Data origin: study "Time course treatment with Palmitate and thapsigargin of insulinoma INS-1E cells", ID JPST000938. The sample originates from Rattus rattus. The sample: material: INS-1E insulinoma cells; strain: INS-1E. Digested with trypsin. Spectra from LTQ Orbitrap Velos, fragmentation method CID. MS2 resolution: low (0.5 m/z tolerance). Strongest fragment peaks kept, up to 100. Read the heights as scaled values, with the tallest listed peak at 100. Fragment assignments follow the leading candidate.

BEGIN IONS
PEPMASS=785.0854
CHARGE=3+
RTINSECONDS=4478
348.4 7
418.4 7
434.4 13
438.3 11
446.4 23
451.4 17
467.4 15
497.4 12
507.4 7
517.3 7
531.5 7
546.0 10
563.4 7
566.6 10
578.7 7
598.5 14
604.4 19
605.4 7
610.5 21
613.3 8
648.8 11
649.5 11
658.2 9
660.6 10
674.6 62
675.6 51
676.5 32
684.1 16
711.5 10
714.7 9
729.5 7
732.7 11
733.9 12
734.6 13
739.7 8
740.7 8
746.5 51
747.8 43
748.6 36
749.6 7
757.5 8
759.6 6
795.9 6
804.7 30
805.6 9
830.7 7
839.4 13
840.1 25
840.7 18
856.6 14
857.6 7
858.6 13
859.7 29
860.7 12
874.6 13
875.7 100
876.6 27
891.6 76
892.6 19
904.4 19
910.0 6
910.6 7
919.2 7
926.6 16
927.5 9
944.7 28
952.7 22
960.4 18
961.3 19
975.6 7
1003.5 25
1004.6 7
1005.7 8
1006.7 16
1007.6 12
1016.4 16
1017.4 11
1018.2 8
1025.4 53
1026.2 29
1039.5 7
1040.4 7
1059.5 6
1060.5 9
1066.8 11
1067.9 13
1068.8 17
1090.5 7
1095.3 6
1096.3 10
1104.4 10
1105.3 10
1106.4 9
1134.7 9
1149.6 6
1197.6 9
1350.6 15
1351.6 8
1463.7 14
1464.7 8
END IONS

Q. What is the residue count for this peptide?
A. Residue count: 17.

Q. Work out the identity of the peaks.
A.
517.3	y4
604.4	y5
746.5	y7
859.7	y8
1006.7	y9
1134.7	y10
904.4	y15 2+
434.4	b1
546.0	b6 2+
610.5	b7 2+
674.6	b8 2+
804.7	b10 2+
875.7	b12 2+
919.2	b13 2+
975.6	b14 2+
1039.5	b15 2+
729.5	y7-NH3
605.4	y5 isotope
860.7	y8 isotope
1007.6	y9 isotope

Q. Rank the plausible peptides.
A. [iTRAQ8plex]-ELEREEEQFLAASLQTR
P(correct): 90%
Alternatives: none in contention

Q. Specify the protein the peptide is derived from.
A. Rabenosyn, RAB effector (Rbsn, D3ZL11, Rattus norvegicus), residues 528 to 544.